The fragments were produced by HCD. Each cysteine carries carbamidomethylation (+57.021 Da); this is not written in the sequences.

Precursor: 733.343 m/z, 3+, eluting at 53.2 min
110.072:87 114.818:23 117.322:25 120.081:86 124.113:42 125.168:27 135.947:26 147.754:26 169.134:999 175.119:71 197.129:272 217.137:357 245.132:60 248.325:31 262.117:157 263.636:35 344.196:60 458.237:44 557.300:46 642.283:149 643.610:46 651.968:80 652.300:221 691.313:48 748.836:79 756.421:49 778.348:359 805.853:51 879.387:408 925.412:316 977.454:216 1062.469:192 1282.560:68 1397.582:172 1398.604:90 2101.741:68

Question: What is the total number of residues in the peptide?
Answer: Peptide length = 18 residues.

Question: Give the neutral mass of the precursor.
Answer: M = (m/z − 1.00728) × 3 = 2197.007 Da.

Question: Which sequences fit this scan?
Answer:
1. IMPVFNVDGYHFSWTNDR (confidence 0.99)

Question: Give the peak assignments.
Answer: [(110.072, "imm(H)"), (120.081, "imm(F)"), (169.134, "internal PV-CO"), (175.119, "y1"), (197.129, "internal PV"), (217.137, "a2"), (245.132, "b2"), (262.117, "internal FN"), (344.196, "internal PVF"), (458.237, "internal PVFN"), (651.968, "y16(3+)"), (691.313, "y5"), (748.836, "y12(2+)"), (778.348, "y6"), (805.853, "y13(2+)"), (879.387, "y14(2+)"), (925.412, "y7"), (977.454, "y16(2+)"), (1062.469, "y8"), (1282.560, "y10"), (1397.582, "y11")]